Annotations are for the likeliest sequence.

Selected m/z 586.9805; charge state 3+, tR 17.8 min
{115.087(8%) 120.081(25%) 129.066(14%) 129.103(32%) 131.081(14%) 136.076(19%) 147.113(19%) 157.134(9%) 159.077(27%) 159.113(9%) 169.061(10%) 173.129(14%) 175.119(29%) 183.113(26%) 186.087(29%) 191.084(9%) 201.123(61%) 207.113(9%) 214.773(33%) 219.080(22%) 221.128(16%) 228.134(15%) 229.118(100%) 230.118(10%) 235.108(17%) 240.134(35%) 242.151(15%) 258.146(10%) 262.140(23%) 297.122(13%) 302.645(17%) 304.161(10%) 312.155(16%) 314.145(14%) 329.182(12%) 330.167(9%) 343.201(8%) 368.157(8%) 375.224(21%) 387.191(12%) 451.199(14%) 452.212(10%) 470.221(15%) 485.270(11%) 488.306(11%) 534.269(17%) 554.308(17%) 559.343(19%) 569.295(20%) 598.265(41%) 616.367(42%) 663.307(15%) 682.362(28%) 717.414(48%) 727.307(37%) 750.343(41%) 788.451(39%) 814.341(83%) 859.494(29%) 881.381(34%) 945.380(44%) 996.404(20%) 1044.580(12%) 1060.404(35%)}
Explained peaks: 129.103: y1-H2O, 131.081: a2, 147.113: y1, 159.077: b2, 240.134: b3-H2O, 242.151: internal GAL, 258.146: b3, 262.140: y2, 312.155: internal VET-H2O, 314.145: internal QGQ, 329.182: internal TVQ, 330.167: internal VET, 375.224: y3, 387.191: b4, 470.221: b5-H2O, 485.270: y10-H2O^2, 488.306: y4, 559.343: y5, 569.295: b6-H2O, 616.367: y6, 717.414: y7, 788.451: y8, 859.494: y9
Sequence: ASVETVQGQAATGALLDK - near certain, 99%
Mods: none
Formula: C74H127N21O28
Calculated mass: 1757.9159 Da
Mass error: +2.1 ppm
Bond coverage: 12 of 17
Source protein: transketolase (LOC100837200, I1H1V5)
Protein positions: 67-84
Protein's organism: Brachypodium distachyon
Order not fixed by the main ion series: A1-S2, T5-Q9

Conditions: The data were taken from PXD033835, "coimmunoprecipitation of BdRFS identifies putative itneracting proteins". Organism of origin: Brachypodium distachyon. Sample conditions: material: leaf; health: healthy; extract: co-immunoprecipitation eluate, in-gel trypsin digest. Proteolysis was carried out with trypsin. Fragmentation by HCD; spectra measured on Q Exactive HF.